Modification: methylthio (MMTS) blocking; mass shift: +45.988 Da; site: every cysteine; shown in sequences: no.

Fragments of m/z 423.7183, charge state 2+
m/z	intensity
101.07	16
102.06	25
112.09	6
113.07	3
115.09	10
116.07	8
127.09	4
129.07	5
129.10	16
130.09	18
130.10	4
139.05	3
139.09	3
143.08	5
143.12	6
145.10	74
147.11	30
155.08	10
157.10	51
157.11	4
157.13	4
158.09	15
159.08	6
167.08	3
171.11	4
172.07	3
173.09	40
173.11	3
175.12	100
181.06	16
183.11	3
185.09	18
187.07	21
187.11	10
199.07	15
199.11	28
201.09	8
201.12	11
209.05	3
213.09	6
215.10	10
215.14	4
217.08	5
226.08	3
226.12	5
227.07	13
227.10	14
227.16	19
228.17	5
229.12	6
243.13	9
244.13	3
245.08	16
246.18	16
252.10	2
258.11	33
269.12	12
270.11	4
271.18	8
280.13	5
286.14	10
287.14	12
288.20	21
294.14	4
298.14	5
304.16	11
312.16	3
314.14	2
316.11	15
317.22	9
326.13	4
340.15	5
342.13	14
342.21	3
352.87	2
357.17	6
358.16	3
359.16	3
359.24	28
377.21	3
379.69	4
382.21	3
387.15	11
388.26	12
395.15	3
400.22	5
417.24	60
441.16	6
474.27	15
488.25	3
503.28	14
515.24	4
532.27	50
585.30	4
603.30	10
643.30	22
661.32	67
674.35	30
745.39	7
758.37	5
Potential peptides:
  TAAEDAIR - 99%
Calculated mass: 845.4243 Da
Mass error: -2.7 ppm
Share of listed intensity explained: 32%
Bond coverage: 7 of 7
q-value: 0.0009
Annotated peaks: 175.12 y(1); 145.10 a(2); 173.09 b(2); 674.35 y(6); 359.24 y(3); 102.06 Imm-E; 288.20 y(2); 158.09 y(1)-17; 316.11 AED internal; 474.27 y(4); 155.08 b(2)-18; 603.30 y(5); 271.18 y(2)-17; 745.39 y(7); 112.09 Imm-R-17; 226.12 b(3)-18; 585.30 y(5)-18; 244.13 b(3); 342.21 y(3)-17

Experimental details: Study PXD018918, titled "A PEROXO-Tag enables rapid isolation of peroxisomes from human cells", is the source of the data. Sample from Homo sapiens. Conditions of this sample: strain: HEK293T; material: whole-cell lysate; extract: none (whole-cell digest); pool: Control-PEROXO and HA-PEROXO cells combined, high pH fractionated. The peptides come from proteins digested with trypsin. Data acquired on Q Exactive HF-X.